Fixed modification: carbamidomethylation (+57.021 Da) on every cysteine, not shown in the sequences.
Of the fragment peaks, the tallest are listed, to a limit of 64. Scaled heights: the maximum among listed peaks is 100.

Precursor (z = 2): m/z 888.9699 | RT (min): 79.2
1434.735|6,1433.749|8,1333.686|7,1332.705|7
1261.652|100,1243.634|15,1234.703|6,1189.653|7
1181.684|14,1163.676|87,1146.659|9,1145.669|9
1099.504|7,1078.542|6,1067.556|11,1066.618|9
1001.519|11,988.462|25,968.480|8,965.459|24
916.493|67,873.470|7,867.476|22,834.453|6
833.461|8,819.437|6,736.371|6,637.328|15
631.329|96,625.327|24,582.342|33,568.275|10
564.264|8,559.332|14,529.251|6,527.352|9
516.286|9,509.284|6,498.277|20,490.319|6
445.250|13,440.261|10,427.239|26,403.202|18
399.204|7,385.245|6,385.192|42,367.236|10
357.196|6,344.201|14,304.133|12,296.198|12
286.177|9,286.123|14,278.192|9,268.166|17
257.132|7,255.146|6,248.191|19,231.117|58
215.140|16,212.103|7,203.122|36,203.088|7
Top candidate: MVITAPPVTNQPVT[+79.9663]PK[+4.0251], very strong, 99%
PTMs: phosphorylation on T14 and a SILAC label on K16 | Formula: C76H126[2H]4N19O25PS | Monoisotopic mass: 1775.9195 Da | Explained intensity: 59% | Species: Homo sapiens
Marked peaks: {"248.191": "y2", "625.327": "y5", "968.480": "y8", "1067.556": "y9", "1261.652": "y11", "631.329": "y11 2+", "1433.749": "y13", "231.117": "b2", "344.201": "b3", "445.250": "b4", "516.286": "b5", "527.352": "y5-H3PO4", "1066.618": "y10-H3PO4", "1163.676": "y11-H3PO4", "1243.634": "y11-H2O", "582.342": "y11-H3PO4 2+", "1234.703": "y12-H3PO4", "427.239": "b4-H2O", "498.277": "b5-H2O", "203.122": "a2", "215.140": "internal IT", "268.166": "internal ITA-H2O", "286.177": "internal ITA", "385.245": "internal VITA", "637.328": "internal PPVTNQ"}

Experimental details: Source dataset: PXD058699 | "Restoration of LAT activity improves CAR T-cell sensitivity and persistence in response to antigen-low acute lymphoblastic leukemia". The sample was prepared from Homo sapiens. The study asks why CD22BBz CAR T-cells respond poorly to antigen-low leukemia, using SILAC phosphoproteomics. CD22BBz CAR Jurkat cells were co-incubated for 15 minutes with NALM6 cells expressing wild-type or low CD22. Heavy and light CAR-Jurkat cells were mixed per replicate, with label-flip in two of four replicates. Experimental condition: strain: Jurkat (CD22BBz CAR clone) co-incubated with NALM6; material: cells; time: 15 min co-incubation; extract: phosphopeptides (TiO2 and Fe-NTA enrichment); fraction: high pH fraction 11. Enzyme used for proteolysis: trypsin. Peptides were fragmented with HCD and the spectra were recorded on Q Exactive HF-X.